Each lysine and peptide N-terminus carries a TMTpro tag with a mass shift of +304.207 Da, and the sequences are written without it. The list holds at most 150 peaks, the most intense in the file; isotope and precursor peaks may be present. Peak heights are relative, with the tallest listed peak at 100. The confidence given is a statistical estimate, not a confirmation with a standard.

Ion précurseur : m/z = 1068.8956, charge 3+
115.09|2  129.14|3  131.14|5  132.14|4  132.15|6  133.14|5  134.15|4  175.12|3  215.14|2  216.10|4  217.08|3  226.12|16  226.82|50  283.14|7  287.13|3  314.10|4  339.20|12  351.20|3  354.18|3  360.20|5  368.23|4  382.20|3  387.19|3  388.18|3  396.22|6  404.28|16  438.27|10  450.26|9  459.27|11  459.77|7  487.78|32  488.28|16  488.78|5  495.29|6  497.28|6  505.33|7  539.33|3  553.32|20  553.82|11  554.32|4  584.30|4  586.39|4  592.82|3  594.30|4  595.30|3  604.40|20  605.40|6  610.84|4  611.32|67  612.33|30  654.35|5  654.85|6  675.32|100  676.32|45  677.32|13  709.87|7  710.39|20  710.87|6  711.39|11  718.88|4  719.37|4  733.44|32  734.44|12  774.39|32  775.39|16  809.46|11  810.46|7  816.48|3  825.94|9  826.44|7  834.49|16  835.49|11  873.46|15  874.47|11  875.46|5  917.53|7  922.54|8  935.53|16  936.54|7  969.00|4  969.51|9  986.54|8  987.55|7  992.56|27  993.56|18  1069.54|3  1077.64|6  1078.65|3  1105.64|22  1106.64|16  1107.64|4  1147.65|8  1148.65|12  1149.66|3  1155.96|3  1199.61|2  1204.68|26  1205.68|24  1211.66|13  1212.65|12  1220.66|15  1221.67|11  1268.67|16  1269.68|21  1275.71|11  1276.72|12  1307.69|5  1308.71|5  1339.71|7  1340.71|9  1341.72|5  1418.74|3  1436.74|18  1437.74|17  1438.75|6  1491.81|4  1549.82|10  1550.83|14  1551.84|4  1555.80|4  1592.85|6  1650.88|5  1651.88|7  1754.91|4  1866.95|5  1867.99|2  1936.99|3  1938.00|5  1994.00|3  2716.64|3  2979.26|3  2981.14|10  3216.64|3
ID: VTVETTGIDSEITSQAGPQLVVPAM(ox)NAR - 99%
Molecular formula: C130[13C]7H231N35[15N]2O48S
Bond coverage: 22 of 27
Precursor neutral mass: 3203.665 Da
What each peak is: 175.12 y1, 360.20 y3, 675.32 y6, 774.39 y7, 873.46 y8, 986.54 y9, 1211.66 y11, 1268.67 y12, 1339.71 y13, 404.28 b1, 505.33 b2, 604.40 b3, 733.44 b4, 834.49 b5, 935.53 b6, 992.56 b7, 1105.64 b8, 1220.66 b9, 1307.69 b10, 1436.74 b11, 1549.82 b12, 1650.88 b13, 1936.99 b16, 611.32 y6-CH4SO, 710.39 y7-CH4SO, 809.46 y8-CH4SO, 922.54 y9-CH4SO, 1147.65 y11-CH4SO, 1204.68 y12-CH4SO, 1275.71 y13-CH4SO, 586.39 b3-H2O, 816.48 b5-H2O, 917.53 b6-H2O, 1418.74 b11-H2O, 1077.64 a8, 215.14 internal IT, 216.10 internal SQ, 217.08 internal SE, 226.12 internal PQ, 283.14 internal GPQ, 287.13 internal SQA, 339.20 internal PQL, 354.18 internal QAGP, 387.19 internal TGID, 388.18 internal TSQA, 396.22 internal GPQL, 438.27 internal PQLV, 129.14 reporter ion, 131.14 reporter ion, 132.14 reporter ion, 132.15 reporter ion, 133.14 reporter ion, 134.15 reporter ion, 605.40 b3 isotope, 612.33 y6-CH4SO isotope, 676.32 y6 isotope, 711.39 y7-CH4SO isotope, 734.44 b4 isotope, 775.39 y7 isotope, 810.46 y8-CH4SO isotope, 835.49 b5 isotope, 874.47 y8 isotope, 875.46 y8 2nd isotope, 936.54 b6 isotope, 987.55 y9 isotope, 993.56 b7 isotope, 1078.65 a8 isotope, 1106.64 b8 isotope, 1107.64 b8 2nd isotope, 1205.68 y12-CH4SO isotope, 1221.67 b9 isotope, 1269.68 y12 isotope, 1276.72 y13-CH4SO isotope, 1308.71 b10 isotope, 1340.71 y13 isotope, 1341.72 y13 2nd isotope, 1437.74 b11 isotope, 1438.75 b11 2nd isotope, 1550.83 b12 isotope, 1551.84 b12 2nd isotope, 1651.88 b13 isotope, 1938.00 b16 isotope

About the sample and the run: The proteins had been digested by trypsin. Measurements were performed with Orbitrap Fusion Lumos as the instrument.